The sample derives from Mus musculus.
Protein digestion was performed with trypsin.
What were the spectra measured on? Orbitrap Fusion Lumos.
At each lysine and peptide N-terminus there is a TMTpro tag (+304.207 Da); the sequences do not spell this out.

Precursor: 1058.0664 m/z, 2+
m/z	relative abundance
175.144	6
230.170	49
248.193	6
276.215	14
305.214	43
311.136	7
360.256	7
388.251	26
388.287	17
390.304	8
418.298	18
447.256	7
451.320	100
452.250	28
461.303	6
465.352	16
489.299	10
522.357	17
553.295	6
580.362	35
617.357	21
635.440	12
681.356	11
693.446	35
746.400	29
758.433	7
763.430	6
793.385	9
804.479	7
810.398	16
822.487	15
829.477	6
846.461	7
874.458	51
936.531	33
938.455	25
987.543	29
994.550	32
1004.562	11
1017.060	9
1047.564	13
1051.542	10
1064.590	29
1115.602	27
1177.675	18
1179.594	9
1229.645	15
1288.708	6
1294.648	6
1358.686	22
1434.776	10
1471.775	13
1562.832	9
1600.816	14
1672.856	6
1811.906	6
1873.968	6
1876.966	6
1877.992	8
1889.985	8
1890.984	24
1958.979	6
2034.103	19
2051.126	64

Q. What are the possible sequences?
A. M(+15.99)TQEQLQNELEK
Reliability: 99%

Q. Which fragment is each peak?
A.
ion	m/z
tag ion	305.214
y1	451.320
b1	452.250
b2-CH4SO	489.299
b2	553.295
y2	580.362
b3-CH4SO	617.357
b3	681.356
y3	693.446
b4-CH4SO	746.400
y4-H2O	804.479
b4	810.398
y4	822.487
b5-CH4SO	874.458
y5	936.531
b5	938.455
b6-CH4SO	987.543
y6-NH3	1047.564
b6	1051.542
y6	1064.590
b7-CH4SO	1115.602
y7	1177.675
b7	1179.594
b8-CH4SO	1229.645
y8-NH3	1288.708
b9-CH4SO	1358.686
y9	1434.776
b10-CH4SO	1471.775
y10	1562.832
b11-CH4SO	1600.816

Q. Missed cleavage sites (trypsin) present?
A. None were missed.

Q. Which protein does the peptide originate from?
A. ELKS/Rab6-interacting/CAST family member 1 (Erc1, Q99MI1), residues 1071 to 1082.